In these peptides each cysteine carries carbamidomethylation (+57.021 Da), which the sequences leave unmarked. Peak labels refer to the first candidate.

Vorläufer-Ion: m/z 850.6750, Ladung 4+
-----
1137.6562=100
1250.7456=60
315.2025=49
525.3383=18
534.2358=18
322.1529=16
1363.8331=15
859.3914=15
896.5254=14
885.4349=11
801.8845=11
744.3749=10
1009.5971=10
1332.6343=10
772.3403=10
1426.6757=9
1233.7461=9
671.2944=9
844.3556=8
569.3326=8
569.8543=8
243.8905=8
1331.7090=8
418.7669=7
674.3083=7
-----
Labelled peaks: y11 1137.6562 | y12 1250.7456 | y3 315.2025 | y5 525.3383 | y13 1363.8331 | y8 896.5254 | y9 1009.5971 | y11²⁺ 569.3326
Top hit: AMENNFLFSHLEDDSSAQILGALNEKPIPAK
Confidence: low
Alternative assignments: none
Neutral mass: 3398.671 Da

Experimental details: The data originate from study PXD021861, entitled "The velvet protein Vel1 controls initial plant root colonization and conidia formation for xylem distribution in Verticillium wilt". The sample was sourced from Verticillium dahliae JR2. Conditions of this sample: strain: JR2; material: mycelium; medium: potato dextrose medium; time: 72 h growth; extract: GFP-Trap affinity pull-down. Digestion protease: trypsin. The mass spectrometer used for acquisition was Q Exactive HF. Fragment m/z values are singly charged equivalents where a charge could be assigned, and as recorded otherwise.